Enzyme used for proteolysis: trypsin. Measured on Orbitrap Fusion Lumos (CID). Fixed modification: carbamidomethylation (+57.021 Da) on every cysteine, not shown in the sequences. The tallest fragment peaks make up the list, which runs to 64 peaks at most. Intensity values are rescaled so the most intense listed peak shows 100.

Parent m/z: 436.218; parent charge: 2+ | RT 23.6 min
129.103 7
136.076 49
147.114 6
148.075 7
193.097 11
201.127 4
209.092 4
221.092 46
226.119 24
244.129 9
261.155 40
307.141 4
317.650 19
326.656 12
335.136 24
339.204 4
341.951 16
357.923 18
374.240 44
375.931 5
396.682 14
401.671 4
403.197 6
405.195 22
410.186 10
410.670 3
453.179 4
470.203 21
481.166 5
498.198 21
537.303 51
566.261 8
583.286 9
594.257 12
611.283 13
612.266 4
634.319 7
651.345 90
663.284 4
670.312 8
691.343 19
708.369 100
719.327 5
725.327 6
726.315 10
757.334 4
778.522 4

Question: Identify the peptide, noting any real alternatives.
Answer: YGNYINK - 0.99

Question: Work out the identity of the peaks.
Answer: 708.37 = y6, 651.35 = y5, 537.30 = y4, 136.08 = imm Y, 221.09 = b2, 374.24 = y3, 261.16 = y2, 335.14 = b3, 470.20 = a4, 498.20 = b4, 691.34 = y6-NH3, 611.28 = b5, 594.26 = b5-NH3, 193.10 = a2, 583.29 = a5, 244.13 = y2-NH3, 634.32 = y5-NH3, 129.10 = y1-H2O, 147.11 = y1, 725.33 = b6, 307.14 = a3

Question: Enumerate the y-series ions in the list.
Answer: y1, y2, y3, y4, y5 and y6.